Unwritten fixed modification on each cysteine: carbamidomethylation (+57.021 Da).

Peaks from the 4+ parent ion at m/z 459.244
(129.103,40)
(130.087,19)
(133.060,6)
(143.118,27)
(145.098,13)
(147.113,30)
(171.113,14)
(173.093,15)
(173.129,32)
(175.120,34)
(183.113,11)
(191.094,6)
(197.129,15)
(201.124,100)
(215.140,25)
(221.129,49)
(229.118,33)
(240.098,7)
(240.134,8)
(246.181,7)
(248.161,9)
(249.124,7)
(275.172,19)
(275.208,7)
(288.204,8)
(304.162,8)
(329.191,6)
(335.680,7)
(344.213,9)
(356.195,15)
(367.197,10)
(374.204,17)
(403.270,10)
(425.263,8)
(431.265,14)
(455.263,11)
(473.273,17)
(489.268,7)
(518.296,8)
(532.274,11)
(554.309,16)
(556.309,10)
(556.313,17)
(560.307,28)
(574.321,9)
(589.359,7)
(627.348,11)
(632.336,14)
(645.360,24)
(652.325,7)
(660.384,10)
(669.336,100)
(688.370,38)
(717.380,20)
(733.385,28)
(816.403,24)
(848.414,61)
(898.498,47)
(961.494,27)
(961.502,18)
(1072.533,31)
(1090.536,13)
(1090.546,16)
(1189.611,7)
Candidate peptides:
  KSGTVTAVELDTNDQKK: high
Mods: none
Molecular formula: C76H132N22O30
Matched intensity: 33%
From protein: Peptidase propeptide and YPEB domain protein (SRIMR7_08755, A0ABY3YWB7)
Position in protein: 111-127
Peak assignments: 848.414 y7+; 129.103 y1-H2O+; 1072.533 y9-H2O+; 147.113 y1+; 733.385 y6+; 961.494 y8+; 645.360 b7+; 130.087 y1-NH3+; 473.273 b5+; 374.204 b4+; 356.195 b4-H2O+; 632.336 y5+; 1090.536 y9+; 455.263 b5-H2O+; 627.348 b7-H2O+; 403.270 y3+; 556.309 b6-H2O+; 367.197 y6++; 574.321 b6+; 518.296 y4+; 1189.611 y10+; 275.208 y2+

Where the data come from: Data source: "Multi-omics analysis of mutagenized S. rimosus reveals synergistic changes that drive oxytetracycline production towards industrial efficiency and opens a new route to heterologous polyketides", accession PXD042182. The biological source of the sample is Streptomyces rimosus subsp. rimosus. Sample details: material: cells. The enzyme used for digestion was trypsin. Instrument used: Q Exactive HF. Where isotope peaks gave a fragment's charge, it was converted to its singly charged m/z.